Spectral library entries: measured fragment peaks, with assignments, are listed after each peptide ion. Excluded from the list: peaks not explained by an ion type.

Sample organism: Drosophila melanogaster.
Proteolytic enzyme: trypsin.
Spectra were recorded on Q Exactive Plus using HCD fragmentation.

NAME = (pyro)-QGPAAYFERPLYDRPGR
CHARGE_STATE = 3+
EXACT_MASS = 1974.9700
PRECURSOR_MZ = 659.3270
# mz  Int.  assignment
136.0758  97.5  Imm-Y
175.1191  81.8  y1
243.1507  90.7  y4++
266.1133  100.0  b3
309.1559  50.6  a4
329.1929  27.8  y3
337.1505  79.6  b4
408.1882  67.2  b5
565.3139  45.3  y9++
603.3116  33.2  y15+++
694.8582  46.8  y11-NH3++
703.3733  55.3  y11++
775.8939  28.2  y12-H2O++
776.3901  88.4  y12-NH3++
784.9026  95.3  y12++
811.9075  49.4  y13-NH3++
820.4198  57.3  y13++
1491.6888  31.2  b13
P(correct): 90%

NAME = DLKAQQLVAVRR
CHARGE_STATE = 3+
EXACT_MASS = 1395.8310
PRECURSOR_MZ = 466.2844
# mz  Int.  assignment
101.0714  4.9  Imm-Q
112.0874  6.0  Imm-R-NH3
175.1191  16.4  y1
201.1236  39.8  a2
229.1185  7.0  b2
390.2474  39.4  y10+++
421.2722  5.2  y7++
427.9426  35.4  y11+++
460.2798  5.3  parent-H2O+++
460.6103  9.6  parent-NH3+++
485.3014  15.4  y8++
501.3260  4.0  y4
520.8204  100.0  y9++
576.3526  5.2  y10-NH3++
584.8675  62.0  y10++
P(correct): 99%

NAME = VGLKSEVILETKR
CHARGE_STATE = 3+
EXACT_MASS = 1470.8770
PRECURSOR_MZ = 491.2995
# mz  Int.  assignment
102.0553  7.6  Imm-E
129.1025  46.8  a2
157.0974  5.3  b2
175.1191  27.2  y1
202.6348  4.9  y3++
258.1506  10.8  y4-H2O++
267.1556  4.7  y4++
303.2141  5.0  y2
316.1506  4.4  int. SEV
323.6980  29.8  y5++
357.2127  5.4  b7++
380.2405  10.7  y6++
404.2619  30.9  y3
458.2775  20.5  y12+++
515.2920  7.0  y4-H2O
533.3046  78.3  y4
537.8118  10.2  y9++
601.8597  11.6  y10++
614.3517  26.9  b6
646.3887  100.0  y5
686.9113  27.9  y12++
713.4195  87.5  b7
759.4720  19.5  y6
826.5026  38.6  b8
1074.6121  8.4  y9
P(correct): 99%

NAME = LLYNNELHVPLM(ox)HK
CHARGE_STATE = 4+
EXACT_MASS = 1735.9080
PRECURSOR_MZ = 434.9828
# mz  Int.  assignment
129.1025  35.1  y1-H2O
130.0863  9.4  y1-NH3
136.0759  100.0  Imm-Y
147.1131  14.1  y1
199.1807  52.4  a2
227.1757  13.9  b2
284.1719  7.5  y2
321.1763  8.3  y5++
358.1357  6.8  int. NNE
577.3464  19.1  y5-CH4SO
617.3225  10.7  y10++
641.3452  46.9  y5
665.8360  10.8  y11-NH3++
674.3458  19.2  y11++
740.4149  10.9  y6
755.8801  7.3  y12++
P(correct): 99%